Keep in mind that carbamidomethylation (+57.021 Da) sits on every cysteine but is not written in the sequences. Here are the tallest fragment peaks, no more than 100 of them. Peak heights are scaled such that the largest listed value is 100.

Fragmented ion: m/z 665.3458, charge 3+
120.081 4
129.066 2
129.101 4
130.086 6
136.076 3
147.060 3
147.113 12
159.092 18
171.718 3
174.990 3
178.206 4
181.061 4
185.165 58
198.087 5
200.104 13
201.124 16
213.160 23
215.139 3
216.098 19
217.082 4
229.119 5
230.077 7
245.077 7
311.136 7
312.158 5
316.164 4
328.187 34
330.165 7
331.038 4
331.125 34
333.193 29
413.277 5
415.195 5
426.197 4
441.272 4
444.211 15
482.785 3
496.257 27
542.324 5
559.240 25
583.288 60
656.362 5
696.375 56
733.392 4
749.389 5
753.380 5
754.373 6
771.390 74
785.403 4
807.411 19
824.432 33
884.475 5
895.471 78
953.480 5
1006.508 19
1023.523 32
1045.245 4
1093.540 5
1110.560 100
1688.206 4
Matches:
#1 IVDLTNDISQAQISYWK (confident)
Elemental formula: C90H140N22O29
Theoretical neutral mass: 1993.0157 Da
Precursor error: -0.0 ppm
Cleavages seen: 15 of 16
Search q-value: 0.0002
Protein's organism: Trichoplusia ni
Measured neutral mass: 1993.016 Da
Residues the ladder does not order: I1-V2
Identified fragments: y1-H2O (129.101) | y1-NH3 (130.086) | Y immonium (136.076) | y1 (147.113) | W immonium (159.092) | a2 (185.165) | TN-H2O internal (198.087) | QA internal (200.104) | IS internal (201.124) | b2 (213.160) | LT internal (215.139) | TN internal (216.098) | DL internal (229.119) | ND internal (230.077) | DLT-H2O internal (312.158) | y2-NH3 (316.164) | b3 (328.187) | DLT internal (330.165) | TND internal (331.125) | y2 (333.193) | a4 (413.277) | SQAQ internal (415.195) | b4 (441.272) | DLTN internal (444.211) | y3 (496.257) | b5 (542.324) | y4 (583.288) | b6 (656.362) | y5 (696.375) | b7-H2O (753.380) | b7 (771.390) | y6-NH3 (807.411) | y6 (824.432) | b8 (884.475) | y7 (895.471) | y8-NH3 (1006.508) | y8 (1023.523) | y9-NH3 (1093.540) | y9 (1110.560)

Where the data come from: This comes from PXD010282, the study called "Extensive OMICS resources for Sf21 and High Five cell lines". The study covers Spodoptera frugiperda and Trichoplusia ni. The sample: strain: High Five; material: cells; extract: tryptic peptides, high pH reversed-phase prefractionated; method: MaxQuant Andromeda peak list, HCD FTMS. The peptides result from digestion with trypsin. These are deconvoluted peaks, so an ion of higher charge, the precursor included, can appear at its 1+ m/z.